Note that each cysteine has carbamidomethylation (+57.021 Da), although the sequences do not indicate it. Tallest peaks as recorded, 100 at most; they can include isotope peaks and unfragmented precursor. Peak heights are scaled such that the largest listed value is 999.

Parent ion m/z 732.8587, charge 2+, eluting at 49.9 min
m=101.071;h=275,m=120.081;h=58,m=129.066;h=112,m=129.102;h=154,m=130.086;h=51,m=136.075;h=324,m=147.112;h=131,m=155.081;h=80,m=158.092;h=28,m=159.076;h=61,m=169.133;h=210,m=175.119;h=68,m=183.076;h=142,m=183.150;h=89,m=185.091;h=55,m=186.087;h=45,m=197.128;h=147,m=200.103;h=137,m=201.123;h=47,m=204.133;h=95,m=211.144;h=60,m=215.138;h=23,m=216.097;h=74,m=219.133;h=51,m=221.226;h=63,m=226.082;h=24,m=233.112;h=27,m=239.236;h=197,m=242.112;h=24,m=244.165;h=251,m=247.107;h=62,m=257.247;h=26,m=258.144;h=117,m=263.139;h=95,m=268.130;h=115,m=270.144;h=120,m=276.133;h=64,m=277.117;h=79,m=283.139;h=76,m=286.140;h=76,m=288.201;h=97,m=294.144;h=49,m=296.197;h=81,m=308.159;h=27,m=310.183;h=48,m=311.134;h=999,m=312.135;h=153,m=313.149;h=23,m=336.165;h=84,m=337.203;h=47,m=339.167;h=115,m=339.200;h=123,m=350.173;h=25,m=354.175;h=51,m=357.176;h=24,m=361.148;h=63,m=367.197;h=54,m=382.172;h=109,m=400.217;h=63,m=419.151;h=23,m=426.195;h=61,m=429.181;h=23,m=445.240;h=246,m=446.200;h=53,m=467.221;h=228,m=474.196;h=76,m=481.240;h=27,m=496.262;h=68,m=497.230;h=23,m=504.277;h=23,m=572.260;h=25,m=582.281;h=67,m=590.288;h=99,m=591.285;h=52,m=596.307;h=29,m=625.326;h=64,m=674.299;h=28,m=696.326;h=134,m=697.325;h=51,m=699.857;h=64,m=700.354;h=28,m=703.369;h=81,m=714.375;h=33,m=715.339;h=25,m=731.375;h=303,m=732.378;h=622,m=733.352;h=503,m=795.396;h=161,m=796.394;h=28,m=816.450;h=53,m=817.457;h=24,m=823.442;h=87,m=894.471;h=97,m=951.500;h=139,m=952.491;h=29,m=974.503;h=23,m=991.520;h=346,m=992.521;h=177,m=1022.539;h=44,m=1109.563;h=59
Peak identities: Imm-Q 101.071 | y1-H2O 129.102 | y1-NH3 130.086 | Imm-Y 136.075 | y1 147.112 | a2 155.081 | b2 183.076 | y2 204.133 | a3 283.139 | int. PVV 296.197 | b3 311.134 | b3 iso1 312.135 | y3-NH3 350.173 | y3 367.197 | a4 446.200 | b4 474.196 | y4 481.240 | y9++ 496.262 | y5 582.281 | int. PVVNTN 625.326 | y6 696.326 | y6 iso1 697.325 | y7 795.396 | y7 iso1 796.394 | y8 894.471 | y9-NH3 974.503 | y9 991.520 | y9 iso1 992.521
Leading candidate: (pyro)-QAQYPVVNTNYGK, 0.99
Modified residues: cyclisation to pyroglutamate on the N-terminus | Chemical formula: C66H97N17O21 | Measured neutral mass: 1463.703 Da | Order not fixed by the main ion series: Q1-A2

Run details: The sample comes from Homo sapiens. Sample details: run type: fraction series; material: post-mortem brain tissue; clinical group: dementia; fraction: ERLIC fraction 08. Fragmented by HCD.